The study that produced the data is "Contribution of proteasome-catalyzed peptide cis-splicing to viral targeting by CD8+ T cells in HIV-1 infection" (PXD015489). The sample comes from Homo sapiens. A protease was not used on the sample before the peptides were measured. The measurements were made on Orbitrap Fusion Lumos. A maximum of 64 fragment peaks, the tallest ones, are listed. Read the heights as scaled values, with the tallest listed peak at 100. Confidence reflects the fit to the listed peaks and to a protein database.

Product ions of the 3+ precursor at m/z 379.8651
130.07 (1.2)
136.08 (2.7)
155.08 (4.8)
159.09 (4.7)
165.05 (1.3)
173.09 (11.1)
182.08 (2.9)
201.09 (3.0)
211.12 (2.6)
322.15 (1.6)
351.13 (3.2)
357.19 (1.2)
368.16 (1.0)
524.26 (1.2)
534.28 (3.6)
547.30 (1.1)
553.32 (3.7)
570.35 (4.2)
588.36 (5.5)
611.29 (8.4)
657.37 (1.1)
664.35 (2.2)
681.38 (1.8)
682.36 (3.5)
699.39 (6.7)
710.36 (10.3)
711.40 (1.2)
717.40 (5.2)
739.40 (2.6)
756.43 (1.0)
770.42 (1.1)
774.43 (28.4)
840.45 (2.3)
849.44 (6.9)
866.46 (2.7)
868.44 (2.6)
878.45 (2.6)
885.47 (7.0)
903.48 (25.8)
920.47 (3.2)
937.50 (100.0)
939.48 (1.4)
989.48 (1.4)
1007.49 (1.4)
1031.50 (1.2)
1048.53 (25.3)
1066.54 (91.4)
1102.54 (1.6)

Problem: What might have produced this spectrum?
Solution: AEARVSRWY, secure, 99%

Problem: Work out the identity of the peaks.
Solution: 136.08: imm(Y), 159.09: imm(W), 173.09: a2, 182.08: y1, 201.09: b2, 357.19: EAR internal, 368.16: y2, 524.26: y3, 611.29: y4, 710.36: y5, 770.42: b7, 849.44: y6-NH3, 866.46: y6, 920.47: y7-NH3, 937.50: y7, 939.48: b8-NH3, 1048.53: y8-H2O, 1066.54: y8